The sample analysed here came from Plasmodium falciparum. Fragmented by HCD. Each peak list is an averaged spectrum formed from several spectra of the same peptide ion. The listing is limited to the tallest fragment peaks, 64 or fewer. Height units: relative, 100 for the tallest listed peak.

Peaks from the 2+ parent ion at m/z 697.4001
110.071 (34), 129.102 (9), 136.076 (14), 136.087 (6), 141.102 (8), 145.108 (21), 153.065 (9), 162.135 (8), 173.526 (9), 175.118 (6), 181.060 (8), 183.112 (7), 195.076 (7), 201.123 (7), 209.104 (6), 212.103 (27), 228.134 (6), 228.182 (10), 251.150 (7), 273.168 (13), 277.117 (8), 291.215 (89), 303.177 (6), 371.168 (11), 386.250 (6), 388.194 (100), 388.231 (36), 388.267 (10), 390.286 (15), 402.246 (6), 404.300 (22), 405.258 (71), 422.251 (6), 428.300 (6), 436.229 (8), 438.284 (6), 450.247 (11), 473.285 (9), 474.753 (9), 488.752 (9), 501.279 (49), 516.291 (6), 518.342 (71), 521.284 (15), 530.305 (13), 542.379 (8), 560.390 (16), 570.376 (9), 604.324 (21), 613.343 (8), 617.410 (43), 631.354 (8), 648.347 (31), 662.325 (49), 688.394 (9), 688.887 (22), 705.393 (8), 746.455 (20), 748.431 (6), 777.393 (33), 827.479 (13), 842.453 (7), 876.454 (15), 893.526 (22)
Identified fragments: 291.215 -> y1, 405.258 -> y2, 518.342 -> y3, 617.410 -> y4, 746.455 -> y5, 893.526 -> y6, 273.168 -> b1, 388.194 -> b2, 501.279 -> b3, 648.347 -> b4, 777.393 -> b5, 876.454 -> b6, 388.231 -> y2-NH3, 371.168 -> b2-NH3, 473.285 -> a3, 688.394 -> precursor-H2O 2+, 688.887 -> precursor-NH3 2+, 228.134 -> internal LN, 277.117 -> internal FE, 145.108 -> intact tag
Proposed peptide: [+144.1021]-QDIFEVLNK[+144.1021] (0.99)
PTMs: an iTRAQ 4-plex tag on the N-terminus and an iTRAQ 4-plex tag on K9
Formula: C58[13C]6H104N14[15N]2O18
Explained intensity: 58%
Residues the ladder does not order: none